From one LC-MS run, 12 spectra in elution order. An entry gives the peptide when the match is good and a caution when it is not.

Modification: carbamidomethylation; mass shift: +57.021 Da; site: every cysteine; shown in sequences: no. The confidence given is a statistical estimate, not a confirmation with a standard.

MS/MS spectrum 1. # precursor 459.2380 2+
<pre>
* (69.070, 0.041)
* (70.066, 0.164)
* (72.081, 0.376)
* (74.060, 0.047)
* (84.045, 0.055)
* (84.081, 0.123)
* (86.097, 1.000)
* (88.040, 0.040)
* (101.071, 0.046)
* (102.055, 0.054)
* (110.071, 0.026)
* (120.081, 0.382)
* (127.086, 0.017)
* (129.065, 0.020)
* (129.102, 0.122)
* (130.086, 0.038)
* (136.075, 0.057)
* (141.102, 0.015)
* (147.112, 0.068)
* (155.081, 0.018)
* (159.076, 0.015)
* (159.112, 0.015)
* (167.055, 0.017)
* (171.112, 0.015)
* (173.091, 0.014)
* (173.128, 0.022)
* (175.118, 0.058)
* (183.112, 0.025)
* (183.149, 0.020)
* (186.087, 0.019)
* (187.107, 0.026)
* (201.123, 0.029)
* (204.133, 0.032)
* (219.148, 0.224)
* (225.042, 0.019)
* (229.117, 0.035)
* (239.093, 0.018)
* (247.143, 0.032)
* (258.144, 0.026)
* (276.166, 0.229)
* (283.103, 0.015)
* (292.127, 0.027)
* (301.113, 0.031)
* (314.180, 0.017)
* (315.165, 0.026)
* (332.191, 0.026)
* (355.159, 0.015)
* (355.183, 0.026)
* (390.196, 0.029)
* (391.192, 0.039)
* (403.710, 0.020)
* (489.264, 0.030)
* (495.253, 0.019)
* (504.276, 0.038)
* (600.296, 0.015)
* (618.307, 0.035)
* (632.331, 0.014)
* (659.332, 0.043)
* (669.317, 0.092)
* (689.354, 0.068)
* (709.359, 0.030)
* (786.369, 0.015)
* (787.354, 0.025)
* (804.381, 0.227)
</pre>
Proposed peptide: FVSSYQGK with an M+2 precursor - 0.80
Neutral mass: 916.461 Da (M+2 peak)
Matched peaks: 120.081 F immonium, 72.081 V immonium, 219.148 a_2, 84.081 K-NH3 immonium, 129.102 y_1-H2O, 669.317 y_6, 147.112 y_1, 136.075 Y immonium, 84.045 Q-NH3 immonium, 101.071 Q immonium, 130.086 y_1-NH3, 204.133 y_2, 247.143 b_2, 315.165 y_3-NH3, 332.191 y_3, 187.107 y_2-NH3, 495.253 y_4, 314.180 y_3-H2O

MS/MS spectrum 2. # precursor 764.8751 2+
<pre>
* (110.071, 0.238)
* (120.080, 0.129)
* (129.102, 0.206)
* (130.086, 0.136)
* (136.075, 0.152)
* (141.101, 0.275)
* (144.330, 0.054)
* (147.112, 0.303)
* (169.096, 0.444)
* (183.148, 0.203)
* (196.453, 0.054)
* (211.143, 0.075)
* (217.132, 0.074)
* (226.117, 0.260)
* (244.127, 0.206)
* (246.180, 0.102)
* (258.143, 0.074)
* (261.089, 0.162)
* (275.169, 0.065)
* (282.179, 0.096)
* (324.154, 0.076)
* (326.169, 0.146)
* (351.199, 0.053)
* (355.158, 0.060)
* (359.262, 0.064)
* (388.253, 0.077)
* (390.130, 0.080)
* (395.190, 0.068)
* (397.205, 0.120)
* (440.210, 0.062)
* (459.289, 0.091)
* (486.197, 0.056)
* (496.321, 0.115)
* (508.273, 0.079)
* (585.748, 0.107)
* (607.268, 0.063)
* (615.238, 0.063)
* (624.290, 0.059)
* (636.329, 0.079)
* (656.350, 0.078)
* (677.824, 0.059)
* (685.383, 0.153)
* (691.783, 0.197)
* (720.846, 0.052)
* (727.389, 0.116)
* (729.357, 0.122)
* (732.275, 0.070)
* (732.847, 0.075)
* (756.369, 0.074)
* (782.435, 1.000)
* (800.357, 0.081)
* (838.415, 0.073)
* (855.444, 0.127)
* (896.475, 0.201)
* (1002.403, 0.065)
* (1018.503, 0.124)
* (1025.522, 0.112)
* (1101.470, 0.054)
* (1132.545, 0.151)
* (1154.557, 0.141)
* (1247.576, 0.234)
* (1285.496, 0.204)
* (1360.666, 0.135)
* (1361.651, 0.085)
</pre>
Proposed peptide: APIDNYQACHLVK - 0.90
Backbone bonds with an ion: 12 of 12; Neutral mass: 1527.736 Da; Order not fixed by the main ion series: none
Matched peaks: 169.096 b_2, 147.112 y_1, 141.101 a_2, 110.071 H immonium, 1247.576 y_10, 129.102 y_1-H2O, 183.148 int. PI-CO, 136.075 Y immonium, 1132.545 y_9, 326.169 int. PID, 130.086 y_1-NH3, 1360.666 y_11, 855.444 y_7, 1018.503 y_8, 729.357 y_12++, 397.205 b_4, 727.389 y_6, 496.321 y_4, 585.748 b_10++, 246.180 y_2, 282.179 b_3, 656.350 y_5, 211.143 int. PI, 756.369 p-NH3++, 838.415 y_7-NH3, 359.262 y_3, 440.210 int. PIDN, 624.290 y_10++, 720.846 y_12-NH3++

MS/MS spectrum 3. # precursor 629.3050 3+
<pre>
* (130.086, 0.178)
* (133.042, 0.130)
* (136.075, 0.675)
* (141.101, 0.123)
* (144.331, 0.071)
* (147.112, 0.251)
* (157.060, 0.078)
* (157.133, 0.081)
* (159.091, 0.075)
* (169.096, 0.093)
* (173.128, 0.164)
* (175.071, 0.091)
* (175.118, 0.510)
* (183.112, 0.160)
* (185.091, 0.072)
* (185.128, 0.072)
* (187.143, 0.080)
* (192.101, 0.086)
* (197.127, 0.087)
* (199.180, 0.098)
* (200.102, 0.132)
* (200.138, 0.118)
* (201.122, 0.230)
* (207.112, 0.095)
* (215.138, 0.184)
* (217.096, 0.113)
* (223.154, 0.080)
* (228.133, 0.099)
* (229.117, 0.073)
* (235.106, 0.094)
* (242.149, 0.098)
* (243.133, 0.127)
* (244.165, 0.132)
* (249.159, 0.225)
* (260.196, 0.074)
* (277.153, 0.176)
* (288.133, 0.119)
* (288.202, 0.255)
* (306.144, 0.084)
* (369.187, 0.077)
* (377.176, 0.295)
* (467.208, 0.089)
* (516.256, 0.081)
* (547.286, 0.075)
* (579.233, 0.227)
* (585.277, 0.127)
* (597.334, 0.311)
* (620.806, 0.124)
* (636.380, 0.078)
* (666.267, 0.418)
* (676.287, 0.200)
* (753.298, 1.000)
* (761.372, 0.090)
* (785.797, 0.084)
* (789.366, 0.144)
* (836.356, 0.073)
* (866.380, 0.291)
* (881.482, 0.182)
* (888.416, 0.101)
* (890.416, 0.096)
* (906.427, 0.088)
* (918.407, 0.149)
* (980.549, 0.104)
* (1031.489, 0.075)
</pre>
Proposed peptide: FSALQQSGSLLSSSDSDR with an M+1 precursor - 0.99
Backbone bonds with an ion: 10 of 17; Neutral mass: 1884.893 Da (M+1 peak); Order not fixed by the main ion series: F1-S2, L4-Q5, Q6-S9, S14-D15, S16-D17
Matched peaks: 753.298 y_7, 175.118 y_1, 666.267 y_6, 377.176 y_3, 866.380 y_8, 579.233 y_5, 288.133 b_3-H2O, 217.096 b_2-H2O, 888.416 b_9-H2O, 207.112 a_2, 235.106 b_2, 906.427 b_9, 306.144 b_3, 547.286 b_5

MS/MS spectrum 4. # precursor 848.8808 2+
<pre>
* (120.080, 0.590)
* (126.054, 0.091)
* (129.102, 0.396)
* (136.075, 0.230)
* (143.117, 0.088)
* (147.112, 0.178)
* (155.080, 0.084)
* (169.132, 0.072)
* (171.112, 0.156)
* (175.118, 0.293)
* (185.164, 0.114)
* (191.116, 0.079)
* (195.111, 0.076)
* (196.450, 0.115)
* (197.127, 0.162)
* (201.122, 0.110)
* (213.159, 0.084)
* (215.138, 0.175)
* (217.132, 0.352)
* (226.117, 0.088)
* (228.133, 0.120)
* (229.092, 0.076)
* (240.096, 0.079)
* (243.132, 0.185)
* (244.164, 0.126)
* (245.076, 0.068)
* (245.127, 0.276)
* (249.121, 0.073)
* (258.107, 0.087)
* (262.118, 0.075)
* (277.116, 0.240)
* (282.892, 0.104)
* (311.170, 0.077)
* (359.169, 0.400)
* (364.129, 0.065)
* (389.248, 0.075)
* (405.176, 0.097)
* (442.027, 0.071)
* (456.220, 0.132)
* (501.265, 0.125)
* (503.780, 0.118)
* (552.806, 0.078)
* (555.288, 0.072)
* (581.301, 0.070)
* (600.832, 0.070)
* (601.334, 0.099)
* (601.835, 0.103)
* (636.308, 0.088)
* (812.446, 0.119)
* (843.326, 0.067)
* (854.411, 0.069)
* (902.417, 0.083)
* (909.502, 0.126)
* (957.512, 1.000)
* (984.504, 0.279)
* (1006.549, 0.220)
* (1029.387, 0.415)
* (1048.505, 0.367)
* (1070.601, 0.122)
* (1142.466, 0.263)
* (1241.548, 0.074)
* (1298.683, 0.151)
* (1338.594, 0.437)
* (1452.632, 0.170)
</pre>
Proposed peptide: PFNPVLGETYECDR - 0.99
Backbone bonds with an ion: 7 of 13; Neutral mass: 1695.747 Da; Order not fixed by the main ion series: P1-F2, G7-E8, T9-D13
Matched peaks: 120.080 F immonium, 1338.594 y_11, 1029.387 y_8, 359.169 b_3, 217.132 a_2, 175.118 y_1, 245.127 b_2, 1142.466 y_9, 136.075 Y immonium, 1452.632 y_12, 456.220 b_4, 311.170 int. NPV, 1241.548 y_10, 555.288 b_5, 843.326 y_6

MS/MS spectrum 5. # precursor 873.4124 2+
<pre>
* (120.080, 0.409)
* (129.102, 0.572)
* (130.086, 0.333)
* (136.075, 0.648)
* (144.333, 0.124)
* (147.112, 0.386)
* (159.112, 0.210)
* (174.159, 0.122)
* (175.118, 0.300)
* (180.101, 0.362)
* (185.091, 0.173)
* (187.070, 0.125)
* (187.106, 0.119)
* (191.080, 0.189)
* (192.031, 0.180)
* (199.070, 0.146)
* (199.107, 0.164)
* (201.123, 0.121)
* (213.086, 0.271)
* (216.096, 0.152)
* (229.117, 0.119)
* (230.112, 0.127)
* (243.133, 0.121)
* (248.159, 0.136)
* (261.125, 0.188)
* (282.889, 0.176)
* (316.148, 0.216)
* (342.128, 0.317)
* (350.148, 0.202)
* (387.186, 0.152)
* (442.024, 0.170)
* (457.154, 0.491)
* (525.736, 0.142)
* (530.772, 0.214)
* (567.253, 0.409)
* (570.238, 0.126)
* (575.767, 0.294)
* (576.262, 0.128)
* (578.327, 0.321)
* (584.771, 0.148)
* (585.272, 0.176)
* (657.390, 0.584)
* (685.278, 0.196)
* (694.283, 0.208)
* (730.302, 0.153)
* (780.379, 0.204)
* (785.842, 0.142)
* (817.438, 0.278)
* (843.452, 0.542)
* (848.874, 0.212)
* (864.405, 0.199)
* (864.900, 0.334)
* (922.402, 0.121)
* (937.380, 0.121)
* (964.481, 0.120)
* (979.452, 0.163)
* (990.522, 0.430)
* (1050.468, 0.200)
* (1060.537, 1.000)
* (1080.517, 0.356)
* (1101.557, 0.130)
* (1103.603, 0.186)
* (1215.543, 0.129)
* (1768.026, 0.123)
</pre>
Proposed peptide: GEPDEDLFGEPLGATAK - 0.90
Backbone bonds with an ion: 6 of 16; Neutral mass: 1744.810 Da; Order not fixed by the main ion series: G1-E2, P3-D6, G9-E10, P11-A16
Matched peaks: 657.390 y_7, 129.102 y_1-H2O, 843.452 y_9, 457.154 int. PDED, 990.522 y_10, 120.080 F immonium, 147.112 y_1, 864.900 p-NH3++, 130.086 y_1-NH3, 342.128 int. EPD, 780.379 y_15++, 864.405 p-H2O++, 1103.603 y_11, 230.112 int. GAT, 570.238 int. PDEDL, 187.070 b_2, 201.123 y_2-NH3

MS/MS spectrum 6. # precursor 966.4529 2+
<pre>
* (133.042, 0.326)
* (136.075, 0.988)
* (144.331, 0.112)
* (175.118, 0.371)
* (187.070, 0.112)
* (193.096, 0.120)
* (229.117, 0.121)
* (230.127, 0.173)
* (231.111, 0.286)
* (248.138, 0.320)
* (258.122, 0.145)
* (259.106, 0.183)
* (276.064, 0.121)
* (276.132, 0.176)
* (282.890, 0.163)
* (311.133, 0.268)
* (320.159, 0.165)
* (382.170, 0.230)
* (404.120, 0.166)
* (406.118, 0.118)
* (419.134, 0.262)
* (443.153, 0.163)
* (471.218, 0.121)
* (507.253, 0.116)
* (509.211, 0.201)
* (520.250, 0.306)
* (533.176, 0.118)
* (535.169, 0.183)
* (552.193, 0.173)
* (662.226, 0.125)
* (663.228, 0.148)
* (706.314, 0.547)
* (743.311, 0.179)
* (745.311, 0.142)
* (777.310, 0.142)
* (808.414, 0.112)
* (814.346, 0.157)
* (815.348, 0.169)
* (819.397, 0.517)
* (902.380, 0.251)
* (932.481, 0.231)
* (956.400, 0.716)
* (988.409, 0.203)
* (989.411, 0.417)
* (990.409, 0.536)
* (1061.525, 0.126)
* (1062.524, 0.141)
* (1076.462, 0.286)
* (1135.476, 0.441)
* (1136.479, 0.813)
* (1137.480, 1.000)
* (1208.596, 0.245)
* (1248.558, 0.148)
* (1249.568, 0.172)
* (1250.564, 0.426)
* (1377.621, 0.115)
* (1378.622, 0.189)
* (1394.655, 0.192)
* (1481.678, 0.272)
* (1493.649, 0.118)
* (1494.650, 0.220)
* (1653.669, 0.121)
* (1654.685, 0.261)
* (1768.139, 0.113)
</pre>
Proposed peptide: VGYESGEFEILGEGCGVK with an M+2 precursor - 0.99
Backbone bonds with an ion: 9 of 17; Neutral mass: 1930.891 Da (M+2 peak); Order not fixed by the main ion series: V1-Y3, G6-E7, G12-E13, G14-K18
Matched peaks: 136.075 Y immonium, 706.314 y_7, 819.397 y_8, 133.042 C(cam) immonium, 520.250 y_5, 1481.678 y_14, 1208.596 y_11, 932.481 y_9, 1394.655 y_13, 1378.622 y_13-NH3 M+1, 404.120 int. GEGC, 320.159 b_3, 1062.524 y_10 M+1, 1061.525 y_10, 1377.621 y_13-NH3

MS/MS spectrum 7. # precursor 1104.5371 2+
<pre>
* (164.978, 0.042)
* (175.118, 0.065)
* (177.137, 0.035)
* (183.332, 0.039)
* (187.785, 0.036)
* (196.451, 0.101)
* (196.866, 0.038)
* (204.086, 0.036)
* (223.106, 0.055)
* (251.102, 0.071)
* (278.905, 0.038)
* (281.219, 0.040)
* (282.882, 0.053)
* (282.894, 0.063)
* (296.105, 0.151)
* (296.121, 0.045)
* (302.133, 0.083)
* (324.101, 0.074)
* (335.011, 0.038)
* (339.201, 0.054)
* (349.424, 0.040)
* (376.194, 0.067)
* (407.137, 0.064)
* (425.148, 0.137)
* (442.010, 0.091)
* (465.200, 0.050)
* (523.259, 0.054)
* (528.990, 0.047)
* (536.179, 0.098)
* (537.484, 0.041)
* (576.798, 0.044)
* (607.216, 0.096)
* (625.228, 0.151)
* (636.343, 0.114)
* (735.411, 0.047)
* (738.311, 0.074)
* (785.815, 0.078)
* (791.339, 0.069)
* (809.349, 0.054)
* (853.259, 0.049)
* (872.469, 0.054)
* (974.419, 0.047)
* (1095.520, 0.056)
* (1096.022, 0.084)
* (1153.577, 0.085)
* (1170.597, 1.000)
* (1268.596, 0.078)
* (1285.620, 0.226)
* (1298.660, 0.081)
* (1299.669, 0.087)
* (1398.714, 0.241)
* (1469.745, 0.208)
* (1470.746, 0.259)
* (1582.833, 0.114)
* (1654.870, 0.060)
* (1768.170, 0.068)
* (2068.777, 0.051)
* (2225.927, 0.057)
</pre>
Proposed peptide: CYTEALALDPSNHVLFSNR with an M+1 precursor - 0.99
Backbone bonds with an ion: 13 of 18; Neutral mass: 2207.060 Da (M+1 peak); Order not fixed by the main ion series: C1-Y2, E4-A5, P10-N12, S17-N18
Matched peaks: 1170.597 y_10, 1470.746 y_13 M+1, 1398.714 y_12, 1285.620 y_11, 1469.745 y_13, 296.105 a_2, 625.228 b_5, 425.148 b_3, 636.343 y_5, 1582.833 y_14, 536.179 b_4-H2O, 607.216 b_5-H2O, 1153.577 y_10-NH3, 1096.022 p-NH3++ M+1, 302.133 int. TEA, 1268.596 y_11-NH3, 324.101 b_2, 738.311 b_6, 791.339 b_7-H2O, 376.194 y_3, 175.118 y_1, 407.137 b_3-H2O, 1095.520 p-NH3++, 809.349 b_7, 872.469 y_7, 523.259 y_4, 465.200 int. YTEA, 735.411 y_6, 576.798 y_10-H2O++

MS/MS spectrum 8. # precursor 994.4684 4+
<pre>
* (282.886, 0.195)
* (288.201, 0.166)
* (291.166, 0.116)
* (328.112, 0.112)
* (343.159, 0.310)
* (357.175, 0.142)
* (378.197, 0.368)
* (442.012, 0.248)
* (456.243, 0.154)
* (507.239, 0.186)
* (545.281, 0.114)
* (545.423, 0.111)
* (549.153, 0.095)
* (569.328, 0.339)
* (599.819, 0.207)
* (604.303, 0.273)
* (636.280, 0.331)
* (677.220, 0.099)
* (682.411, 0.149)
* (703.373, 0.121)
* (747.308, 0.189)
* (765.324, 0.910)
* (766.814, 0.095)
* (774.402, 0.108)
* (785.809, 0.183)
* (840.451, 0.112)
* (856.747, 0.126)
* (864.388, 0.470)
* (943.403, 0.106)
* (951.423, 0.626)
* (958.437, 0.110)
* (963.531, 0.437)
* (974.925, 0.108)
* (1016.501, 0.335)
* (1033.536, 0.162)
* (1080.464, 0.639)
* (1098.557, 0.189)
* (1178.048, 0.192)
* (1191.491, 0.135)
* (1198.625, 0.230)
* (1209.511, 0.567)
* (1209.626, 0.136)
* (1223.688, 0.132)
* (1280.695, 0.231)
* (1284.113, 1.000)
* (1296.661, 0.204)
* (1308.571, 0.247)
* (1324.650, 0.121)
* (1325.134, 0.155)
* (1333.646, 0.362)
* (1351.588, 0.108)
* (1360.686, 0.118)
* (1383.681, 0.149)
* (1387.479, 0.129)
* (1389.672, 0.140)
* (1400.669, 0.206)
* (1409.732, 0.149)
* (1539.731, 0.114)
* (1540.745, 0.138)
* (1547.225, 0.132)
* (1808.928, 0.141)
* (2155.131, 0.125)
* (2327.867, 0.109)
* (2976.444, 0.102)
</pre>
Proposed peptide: VNELLIKPEPLDSTEEKEEEEDVVEESVEEESGSK with an M+1 precursor - 0.80
Neutral mass: 3973.844 Da (M+1 peak)
Matched peaks: 1284.113 b_22++, 765.324 y_7, 1080.464 y_10, 951.423 y_9, 1209.511 y_11, 864.388 y_8, 378.197 y_4, 1333.646 b_23++, 569.328 b_5, 636.280 y_6, 343.159 b_3, 1308.571 y_12, 747.308 y_7-H2O, 507.239 y_5, 1325.134 b_23-NH3++, 456.243 b_4, 682.411 b_6, 357.175 int. NEL, 1191.491 y_11-H2O, 1547.225 b_27-NH3++, 1324.650 b_23-H2O++, 291.166 y_3

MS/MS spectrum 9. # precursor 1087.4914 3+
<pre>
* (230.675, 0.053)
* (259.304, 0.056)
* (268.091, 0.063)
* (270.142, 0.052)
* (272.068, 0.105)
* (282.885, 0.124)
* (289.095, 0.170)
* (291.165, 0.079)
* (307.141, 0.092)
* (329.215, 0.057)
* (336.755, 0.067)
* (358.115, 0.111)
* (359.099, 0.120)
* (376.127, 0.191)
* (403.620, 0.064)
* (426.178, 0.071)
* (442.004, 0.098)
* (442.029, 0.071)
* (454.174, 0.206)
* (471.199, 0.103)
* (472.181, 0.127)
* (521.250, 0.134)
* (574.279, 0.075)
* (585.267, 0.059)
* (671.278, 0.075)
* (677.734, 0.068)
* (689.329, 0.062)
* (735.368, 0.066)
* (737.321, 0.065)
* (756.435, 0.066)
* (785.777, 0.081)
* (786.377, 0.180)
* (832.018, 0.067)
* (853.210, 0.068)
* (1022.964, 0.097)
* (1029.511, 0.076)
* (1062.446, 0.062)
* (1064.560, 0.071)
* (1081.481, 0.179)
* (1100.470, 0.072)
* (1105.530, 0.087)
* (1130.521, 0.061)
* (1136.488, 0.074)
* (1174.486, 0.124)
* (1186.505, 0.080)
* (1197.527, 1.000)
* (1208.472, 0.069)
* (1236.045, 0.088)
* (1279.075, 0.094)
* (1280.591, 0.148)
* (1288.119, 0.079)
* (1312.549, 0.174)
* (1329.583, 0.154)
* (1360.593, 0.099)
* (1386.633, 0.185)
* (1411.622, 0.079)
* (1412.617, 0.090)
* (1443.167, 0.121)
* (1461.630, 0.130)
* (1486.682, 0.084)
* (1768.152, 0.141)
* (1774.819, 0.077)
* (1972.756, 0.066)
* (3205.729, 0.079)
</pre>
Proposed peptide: QCSIITSVTFQ[Deamidated]SCHAQVDPGPYFDSCVR - 0.45; or QCSIITSVTFQSCHAQ[Deamidated]VDPGPYFDSCVR - 0.35
Same sequence; the site is what is uncertain.
Neutral mass: 3259.452 Da
Matched peaks (best match): 1197.527 y_10, 376.127 b_3, 1386.633 y_24++, 1081.481 p-H2O+++, 1312.549 y_11, 289.095 b_2, 521.250 y_4, 472.181 b_4-NH3, 1443.167 y_25++, 359.099 b_3-NH3, 358.115 b_3-H2O, 272.068 b_2-NH3, 471.199 b_4-H2O, 1412.617 y_12 M+1, 1236.045 y_21++, 1486.682 y_26++, 1186.505 y_20++, 1411.622 y_12, 1100.470 y_9, 1062.446 y_18++, 585.267 b_5-NH3

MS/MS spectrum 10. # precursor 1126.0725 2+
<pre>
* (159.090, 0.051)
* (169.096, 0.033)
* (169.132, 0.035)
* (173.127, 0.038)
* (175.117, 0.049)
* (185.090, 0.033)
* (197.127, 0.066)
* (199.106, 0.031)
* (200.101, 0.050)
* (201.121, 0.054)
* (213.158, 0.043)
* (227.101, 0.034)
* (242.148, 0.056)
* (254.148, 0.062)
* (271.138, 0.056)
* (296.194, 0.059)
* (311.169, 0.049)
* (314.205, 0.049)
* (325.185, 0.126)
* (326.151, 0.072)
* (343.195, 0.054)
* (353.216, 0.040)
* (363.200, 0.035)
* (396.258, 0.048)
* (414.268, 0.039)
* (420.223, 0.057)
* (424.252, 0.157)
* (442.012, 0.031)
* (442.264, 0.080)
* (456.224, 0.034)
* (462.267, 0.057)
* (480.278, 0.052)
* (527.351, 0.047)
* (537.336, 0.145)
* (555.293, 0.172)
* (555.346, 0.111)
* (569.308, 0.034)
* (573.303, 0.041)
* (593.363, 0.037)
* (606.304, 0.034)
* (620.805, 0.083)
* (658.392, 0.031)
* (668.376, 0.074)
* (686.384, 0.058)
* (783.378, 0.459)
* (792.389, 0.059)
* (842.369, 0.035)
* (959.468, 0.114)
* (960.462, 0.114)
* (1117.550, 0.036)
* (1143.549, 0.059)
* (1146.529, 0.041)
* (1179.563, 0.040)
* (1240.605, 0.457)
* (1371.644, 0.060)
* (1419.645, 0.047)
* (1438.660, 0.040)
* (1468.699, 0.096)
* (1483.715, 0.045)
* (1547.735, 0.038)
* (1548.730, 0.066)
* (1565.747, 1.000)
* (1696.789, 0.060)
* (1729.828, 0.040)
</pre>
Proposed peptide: AGLTVLMPPMPPSPANAWCLK - 0.99
Backbone bonds with an ion: 12 of 20; Neutral mass: 2250.130 Da; Order not fixed by the main ion series: A1-L3, P12-S13, P14-A17, C19-K21
Matched peaks: 1565.747 y_14, 783.378 y_14++, 1240.605 y_11, 424.252 b_5-H2O, 537.336 b_6-H2O, 325.185 b_4-H2O, 959.468 y_8, 555.346 b_6, 1468.699 y_13, 620.805 y_11++, 442.264 b_5, 668.376 b_7-H2O, 326.151 int. MPP, 1548.730 y_14-NH3, 1371.644 y_12, 1696.789 y_15, 296.194 int. LTV-H2O, 1143.549 y_10, 686.384 b_7, 420.223 y_3, 242.148 b_3, 343.195 b_4, 201.121 int. TV, 159.090 W immonium, 314.205 int. LTV, 527.351 a_6, 213.158 int. VL, 414.268 a_5, 1547.735 y_14-H2O, 173.127 int. TV-CO, 1117.550 p-NH3++, 606.304 y_4, 169.096 int. PA, 185.090 int. PS, 658.392 a_7

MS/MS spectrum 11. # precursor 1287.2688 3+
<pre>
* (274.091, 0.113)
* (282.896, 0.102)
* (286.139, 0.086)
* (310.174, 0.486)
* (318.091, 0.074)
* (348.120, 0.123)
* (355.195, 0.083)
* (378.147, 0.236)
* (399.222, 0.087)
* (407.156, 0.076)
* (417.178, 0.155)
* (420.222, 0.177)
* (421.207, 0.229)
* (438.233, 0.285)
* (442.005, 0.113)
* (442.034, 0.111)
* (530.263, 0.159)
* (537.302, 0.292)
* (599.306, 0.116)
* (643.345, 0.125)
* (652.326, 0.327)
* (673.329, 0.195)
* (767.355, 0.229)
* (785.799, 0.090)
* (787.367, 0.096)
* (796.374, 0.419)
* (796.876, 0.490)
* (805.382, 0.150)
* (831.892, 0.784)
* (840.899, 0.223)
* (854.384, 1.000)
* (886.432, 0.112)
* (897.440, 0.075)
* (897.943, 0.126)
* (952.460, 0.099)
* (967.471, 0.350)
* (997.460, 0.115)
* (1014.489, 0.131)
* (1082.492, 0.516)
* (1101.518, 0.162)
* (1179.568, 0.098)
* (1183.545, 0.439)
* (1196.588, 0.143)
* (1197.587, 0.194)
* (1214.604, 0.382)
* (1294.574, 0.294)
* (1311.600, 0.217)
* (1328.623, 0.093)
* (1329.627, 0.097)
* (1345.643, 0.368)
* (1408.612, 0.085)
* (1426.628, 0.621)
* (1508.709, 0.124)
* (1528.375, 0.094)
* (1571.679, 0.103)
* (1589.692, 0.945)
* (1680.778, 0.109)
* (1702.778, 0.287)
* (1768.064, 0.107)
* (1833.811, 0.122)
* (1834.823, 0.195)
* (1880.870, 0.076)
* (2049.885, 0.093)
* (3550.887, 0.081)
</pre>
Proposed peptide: MIGDLLNEQSLMYTALSEM[Oxidation]IYDQTDISDDVQYK with an M+1 precursor - 0.99
Backbone bonds with an ion: 23 of 32; Neutral mass: 3858.785 Da (M+1 peak); Order not fixed by the main ion series: M1-D4, N7-E8, T14-A15, L16-M19, Y32-K33
Matched peaks: 854.384 y_7, 1589.692 y_13, 1426.628 y_12, 1082.492 y_9, 310.174 y_2, 1183.545 y_10, 1214.604 b_11, 1345.643 b_12, 967.471 y_8, 652.326 y_5, 1294.574 y_11-NH3, 537.302 y_4, 1702.778 y_14, 438.233 y_3, 767.355 y_6, 421.207 y_3-NH3, 1311.600 y_11, 1197.587 b_11-NH3, 420.222 y_3-H2O, 1101.518 b_10, 530.263 b_5, 417.178 b_4, 1196.588 b_11-H2O, 1014.489 b_9, 643.345 b_6, 1508.709 b_13, 997.460 b_9-NH3, 886.432 b_8, 1680.778 b_15, 1571.679 y_13-H2O, 1329.627 b_12-NH3 M+1, 1328.623 b_12-NH3, 399.222 int. IGDL, 286.139 int. IGD, 1408.612 y_12-H2O, 407.156 int. YDQ, 318.091 int. SDD

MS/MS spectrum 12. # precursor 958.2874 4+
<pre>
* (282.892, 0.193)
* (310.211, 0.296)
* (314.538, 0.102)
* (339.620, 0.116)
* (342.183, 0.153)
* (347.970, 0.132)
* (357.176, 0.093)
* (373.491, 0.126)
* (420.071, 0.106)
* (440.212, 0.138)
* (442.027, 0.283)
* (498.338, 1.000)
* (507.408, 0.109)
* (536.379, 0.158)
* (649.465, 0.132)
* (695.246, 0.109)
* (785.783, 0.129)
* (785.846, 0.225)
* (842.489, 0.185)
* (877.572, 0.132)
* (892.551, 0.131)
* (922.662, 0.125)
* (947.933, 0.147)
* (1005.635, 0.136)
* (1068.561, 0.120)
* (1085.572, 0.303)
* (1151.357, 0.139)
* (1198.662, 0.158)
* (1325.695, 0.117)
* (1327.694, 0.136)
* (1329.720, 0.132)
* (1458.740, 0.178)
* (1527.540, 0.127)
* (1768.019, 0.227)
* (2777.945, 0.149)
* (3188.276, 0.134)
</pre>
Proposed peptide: DQPVILLLLDITPMLPVLEGVVMELQDCALPLLR with an M+3 precursor - 0.90
Backbone bonds with an ion: 9 of 33; Neutral mass: 3829.120 Da (M+3 peak); Order not fixed by the main ion series: D1-V4, D10-V22, Q26-D27, C28-L30, P31-R34
Matched peaks: 498.338 y_4, 1085.572 y_9, 310.211 int. PVI, 842.489 y_7, 1458.740 y_12, 1198.662 y_10, 536.379 int. PVILL, 342.183 int. PML, 440.212 b_4, 1327.694 y_11, 1005.635 b_9, 649.465 int. PVILLL, 892.551 b_8, 357.176 int. LQD

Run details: The sample was taken from Sparus aurata. Sample details: material: skin mucus; treatment: hypoxia. Protease used: trypsin. Note that the instrument was Q Exactive.